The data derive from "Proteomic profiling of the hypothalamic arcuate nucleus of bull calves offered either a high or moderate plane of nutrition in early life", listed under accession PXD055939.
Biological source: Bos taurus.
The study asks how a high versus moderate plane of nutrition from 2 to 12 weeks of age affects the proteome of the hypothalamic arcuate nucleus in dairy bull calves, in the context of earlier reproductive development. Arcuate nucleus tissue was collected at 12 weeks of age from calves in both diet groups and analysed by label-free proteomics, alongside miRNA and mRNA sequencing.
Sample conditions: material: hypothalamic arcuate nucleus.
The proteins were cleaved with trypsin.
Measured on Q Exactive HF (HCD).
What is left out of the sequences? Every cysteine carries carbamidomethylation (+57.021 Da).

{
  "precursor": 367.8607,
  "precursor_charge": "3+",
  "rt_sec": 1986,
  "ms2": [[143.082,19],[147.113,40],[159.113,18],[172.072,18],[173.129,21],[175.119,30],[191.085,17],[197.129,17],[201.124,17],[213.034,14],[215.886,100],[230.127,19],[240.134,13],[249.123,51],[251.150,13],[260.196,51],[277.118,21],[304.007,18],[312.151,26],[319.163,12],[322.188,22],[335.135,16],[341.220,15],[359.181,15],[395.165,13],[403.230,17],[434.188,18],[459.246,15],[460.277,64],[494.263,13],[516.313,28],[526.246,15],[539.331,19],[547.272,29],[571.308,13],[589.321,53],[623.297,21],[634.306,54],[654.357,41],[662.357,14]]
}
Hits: {"YGNIDAAHLK": "99%"}
Mods: none
Calculated mass: 1100.5615 Da
Mass error: -1.1 ppm
Backbone bonds with an ion: 5 of 9
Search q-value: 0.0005
Protein: glycine dehydrogenase (aminomethyl-transferring) (GLDC, A0AAA9TQS0)
Observed mass: 1100.560 Da
Order not shown by the fragments: Y1-N3, A6-H8
Fragment ions: y1 (147.11), y2 (260.20), b3 (335.14), y5 (539.33), y6 (654.36)